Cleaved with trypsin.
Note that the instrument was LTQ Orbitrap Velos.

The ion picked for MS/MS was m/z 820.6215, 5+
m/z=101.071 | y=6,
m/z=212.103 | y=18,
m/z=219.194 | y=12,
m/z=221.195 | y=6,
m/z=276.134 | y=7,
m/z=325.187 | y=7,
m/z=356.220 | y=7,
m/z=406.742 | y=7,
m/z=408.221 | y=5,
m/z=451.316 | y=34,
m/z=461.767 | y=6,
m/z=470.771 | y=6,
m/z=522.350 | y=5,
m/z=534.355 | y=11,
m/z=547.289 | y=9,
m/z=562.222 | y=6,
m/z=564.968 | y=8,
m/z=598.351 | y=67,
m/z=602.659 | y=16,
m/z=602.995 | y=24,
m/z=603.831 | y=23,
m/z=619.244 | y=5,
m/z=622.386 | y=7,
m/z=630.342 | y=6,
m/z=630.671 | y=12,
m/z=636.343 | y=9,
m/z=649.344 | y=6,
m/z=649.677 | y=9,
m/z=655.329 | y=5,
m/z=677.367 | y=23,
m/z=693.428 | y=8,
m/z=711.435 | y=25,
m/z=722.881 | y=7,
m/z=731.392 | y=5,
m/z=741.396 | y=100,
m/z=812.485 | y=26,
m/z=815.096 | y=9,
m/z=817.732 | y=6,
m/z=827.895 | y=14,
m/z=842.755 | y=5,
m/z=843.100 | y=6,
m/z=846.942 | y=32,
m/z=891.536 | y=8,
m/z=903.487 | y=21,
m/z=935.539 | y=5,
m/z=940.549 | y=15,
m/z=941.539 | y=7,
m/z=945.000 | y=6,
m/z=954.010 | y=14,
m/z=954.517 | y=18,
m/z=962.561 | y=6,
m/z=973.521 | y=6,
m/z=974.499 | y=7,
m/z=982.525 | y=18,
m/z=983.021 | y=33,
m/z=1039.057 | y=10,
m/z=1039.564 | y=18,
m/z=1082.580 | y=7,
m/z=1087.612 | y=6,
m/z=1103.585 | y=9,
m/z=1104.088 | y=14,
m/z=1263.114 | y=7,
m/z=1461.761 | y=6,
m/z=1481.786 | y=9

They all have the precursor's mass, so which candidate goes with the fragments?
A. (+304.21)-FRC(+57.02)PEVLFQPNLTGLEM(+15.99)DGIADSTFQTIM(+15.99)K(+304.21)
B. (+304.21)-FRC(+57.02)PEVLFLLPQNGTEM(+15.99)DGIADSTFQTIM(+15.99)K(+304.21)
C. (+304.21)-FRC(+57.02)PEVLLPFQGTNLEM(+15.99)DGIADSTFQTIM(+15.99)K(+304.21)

The peptide is (+304.21)-FRC(+57.02)PEVLFQPNLTGLEM(+15.99)DGIADSTFQTIM(+15.99)K(+304.21) (A). Matched fragment ions of the b and y series: 23 for A, 17 for B and 17 for C.

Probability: 0.99
Labelled peaks: b9++ 741.396, y2+ 598.351, y1+ 451.316, b14++ 13C 983.021, b11++ 846.942, y4+ 812.485, y3+ 711.435, b8++ 677.367, b7++ 603.831, b12++ 903.487, b13++ 13C 954.517, internal-PN 212.103, b14++ 982.525, b15++ 13C 1039.564, y5+ 940.549, b13++ 954.010, b16++ 13C 1104.088, y2-CH4SO+ 534.355, b15++ 1039.057, b9+ 1481.786, b16++ 1103.585, b6++ 547.289, y3-H2O+ 693.428, b19++ 1263.114, y3++ 356.220, internal-FQ 276.134, internal-PNL 325.187, y4++ 406.742, Q immonium 101.071, y6+ 1087.612, y10+ 1461.761, y5-H2O++ 461.767, b13-H2O++ 945.000, b14-H2O++ 973.521, y5++ 470.771, y10++ 731.392